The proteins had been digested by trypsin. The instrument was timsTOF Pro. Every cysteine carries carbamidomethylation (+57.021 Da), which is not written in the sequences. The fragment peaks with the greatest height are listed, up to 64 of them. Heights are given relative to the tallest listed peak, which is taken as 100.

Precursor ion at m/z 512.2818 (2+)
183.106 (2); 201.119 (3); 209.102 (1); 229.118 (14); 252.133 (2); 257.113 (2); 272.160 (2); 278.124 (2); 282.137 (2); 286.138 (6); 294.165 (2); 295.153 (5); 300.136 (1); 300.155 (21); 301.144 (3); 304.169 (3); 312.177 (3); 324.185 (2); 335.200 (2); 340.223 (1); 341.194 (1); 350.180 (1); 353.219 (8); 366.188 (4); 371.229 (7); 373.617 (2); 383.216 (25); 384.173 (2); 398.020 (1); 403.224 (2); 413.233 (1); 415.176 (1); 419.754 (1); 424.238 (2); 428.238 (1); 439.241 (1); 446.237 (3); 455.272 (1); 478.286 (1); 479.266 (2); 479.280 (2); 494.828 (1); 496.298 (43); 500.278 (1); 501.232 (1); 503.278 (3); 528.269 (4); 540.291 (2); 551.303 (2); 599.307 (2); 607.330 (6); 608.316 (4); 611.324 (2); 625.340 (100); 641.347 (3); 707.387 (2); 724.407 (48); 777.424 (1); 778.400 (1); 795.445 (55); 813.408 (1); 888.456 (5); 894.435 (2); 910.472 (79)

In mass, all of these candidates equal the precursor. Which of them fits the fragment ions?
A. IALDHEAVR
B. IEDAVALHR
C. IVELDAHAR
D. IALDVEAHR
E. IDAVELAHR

Candidate E: IDAVELAHR.

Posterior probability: 99%
Peak annotations: 312.18: y2 +HR | 383.22: y3 +A | 496.30: y4 +L | 625.34: y5 +E | 724.41: y6 +V | 795.45: y7 +A | 910.47: y8 +D | 229.12: b2 +ID | 300.16: b3 +A | 528.27: b5 +VE | 641.35: b6 +L | 294.17: y2-H2O | 295.15: y2-NH3 | 366.19: y3-NH3 | 478.29: y4-H2O | 607.33: y5-H2O | 608.32: y5-NH3 | 304.17: y5-H2O++ | 707.39: y6-NH3 | 272.16: a3 | 503.28: prec-H2O++ | 209.10: internal-AH | 286.14: internal-DAV